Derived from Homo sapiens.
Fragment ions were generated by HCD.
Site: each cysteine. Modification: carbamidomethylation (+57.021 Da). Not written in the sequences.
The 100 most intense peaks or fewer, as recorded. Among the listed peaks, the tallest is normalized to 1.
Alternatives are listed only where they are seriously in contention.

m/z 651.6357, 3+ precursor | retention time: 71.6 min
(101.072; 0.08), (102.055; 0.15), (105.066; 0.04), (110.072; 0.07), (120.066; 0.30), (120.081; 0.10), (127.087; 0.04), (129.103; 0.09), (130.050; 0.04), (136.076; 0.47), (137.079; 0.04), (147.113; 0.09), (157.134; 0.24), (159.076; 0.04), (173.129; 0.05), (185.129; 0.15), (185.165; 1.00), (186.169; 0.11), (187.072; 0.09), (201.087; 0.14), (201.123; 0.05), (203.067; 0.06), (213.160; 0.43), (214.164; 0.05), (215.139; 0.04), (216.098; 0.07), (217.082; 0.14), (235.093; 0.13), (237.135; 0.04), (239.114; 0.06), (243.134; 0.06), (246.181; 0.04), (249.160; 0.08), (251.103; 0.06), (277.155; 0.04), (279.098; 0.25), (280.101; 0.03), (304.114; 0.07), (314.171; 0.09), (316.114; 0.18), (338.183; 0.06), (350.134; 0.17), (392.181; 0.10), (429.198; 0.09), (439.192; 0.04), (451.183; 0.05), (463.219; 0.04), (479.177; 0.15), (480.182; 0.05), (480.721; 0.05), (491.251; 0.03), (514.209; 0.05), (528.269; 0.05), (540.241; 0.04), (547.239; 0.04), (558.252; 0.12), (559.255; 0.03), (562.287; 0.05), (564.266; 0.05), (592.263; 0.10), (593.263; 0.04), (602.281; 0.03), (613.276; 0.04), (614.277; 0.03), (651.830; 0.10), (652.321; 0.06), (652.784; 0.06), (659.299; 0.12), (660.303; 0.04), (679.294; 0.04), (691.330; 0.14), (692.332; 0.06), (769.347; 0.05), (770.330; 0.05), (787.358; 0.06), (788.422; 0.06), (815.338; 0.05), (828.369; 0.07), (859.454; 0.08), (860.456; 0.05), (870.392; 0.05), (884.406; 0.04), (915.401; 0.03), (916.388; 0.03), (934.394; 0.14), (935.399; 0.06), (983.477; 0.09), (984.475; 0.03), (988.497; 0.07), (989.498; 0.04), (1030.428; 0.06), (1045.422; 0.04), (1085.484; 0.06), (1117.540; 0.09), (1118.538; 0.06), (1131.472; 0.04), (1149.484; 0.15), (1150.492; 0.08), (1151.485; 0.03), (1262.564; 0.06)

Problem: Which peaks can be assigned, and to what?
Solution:
- 120.066: y1+
- 235.093: y2+
- 558.252: y5+
- 659.299: y6+
- 787.358: y7+
- 934.394: y8+
- 1149.484: y10+
- 1262.564: y11+
- 213.160: b2+
- 491.251: b4+
- 562.287: b5+
- 691.330: b6+
- 102.055: y1-H2O+
- 217.082: y2-H2O+
- 304.114: y3-H2O+
- 540.241: y5-H2O+
- 769.347: y7-H2O+
- 770.330: y7-NH3+
- 870.392: y8-CH4SO+
- 916.388: y8-H2O+
- 1045.422: y9-NH3+
- 1085.484: y10-CH4SO+
- 1131.472: y10-H2O+
- 185.165: a2+
- 159.076: int. DA-CO
- 173.129: int. LS-CO
- 187.072: int. DA
- 201.087: int. AE
- 201.123: int. LS
- 203.067: int. SD
- 215.139: int. EL-CO
- 216.098: int. SQ
- 237.135: int. HV
- 239.114: int. TH
- 243.134: int. EL
- 249.160: int. LY-CO
- 251.103: int. YD-CO
- 277.155: int. LY
- 279.098: int. YD
- 314.171: int. AEL
- 316.114: int. DAE
- 338.183: int. THV
- 350.134: int. YDA
- 392.181: int. LYD
- 429.198: int. DAEL
- 439.192: int. HVSD
- 463.219: int. LYDA
- 479.177: int. YDAE
- 514.209: int. M[Oxidation]QTH
- 101.072: immonium Q
- 110.072: immonium H
- 136.076: immonium Y
- 137.079: immonium Y 13C
- 186.169: a2+ 13C
- 214.164: b2+ 13C
- 280.101: int. YD 13C
- 480.182: int. YDAE 13C
- 559.255: y5+ 13C
- 660.303: y6+ 13C
- 692.332: b6+ 13C
- 935.399: y8+ 13C
- 1150.492: y10+ 13C

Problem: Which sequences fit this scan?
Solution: VLYDAELSQM[Oxidation]QTHVSDT (confidence 99%)

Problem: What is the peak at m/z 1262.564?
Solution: m/z: 1262.564 | Ion: y11+ | Description: the last 11 residues (LSQMQTHVSDT), charge 1+